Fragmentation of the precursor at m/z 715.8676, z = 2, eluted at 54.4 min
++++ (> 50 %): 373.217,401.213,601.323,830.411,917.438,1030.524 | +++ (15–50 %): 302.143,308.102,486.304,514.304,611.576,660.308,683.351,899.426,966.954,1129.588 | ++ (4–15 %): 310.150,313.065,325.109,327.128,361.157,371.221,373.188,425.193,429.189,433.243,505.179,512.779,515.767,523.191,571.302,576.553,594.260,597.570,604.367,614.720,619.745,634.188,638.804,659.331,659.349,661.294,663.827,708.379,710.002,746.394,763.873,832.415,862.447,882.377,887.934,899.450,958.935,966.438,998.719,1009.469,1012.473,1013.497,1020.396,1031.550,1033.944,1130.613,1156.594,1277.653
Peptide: PGFVLSGLEC(cam)VPR
Match confidence: very likely, 90%
Modified residues: carbamidomethylation on C10 | Chemical formula: C64H103N17O18S | Precursor mass error: -12.7 ppm | Explained intensity: 52% | Bonds covered: 5 of 12 | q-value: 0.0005 | Precursor neutral mass: 1429.721 Da | Stretches of unproven order: P1-F3, G7-L8, E9-R13
Labelled peaks: 302.143 (b3); 373.217 (a4); 401.213 (b4); 486.304 (a5); 514.304 (b5); 515.767 (y9 2+); 601.323 (b6); 660.308 (y5); 830.411 (y7); 899.426 (y8-H2O); 917.438 (y8); 1013.497 (y9-NH3); 1030.524 (y9); 1129.588 (y10)

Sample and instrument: The sample: organism: Macaca fascicularis; material: sperm. Peptides were produced with trypsin as the protease. Instrument of acquisition: timsTOF Pro.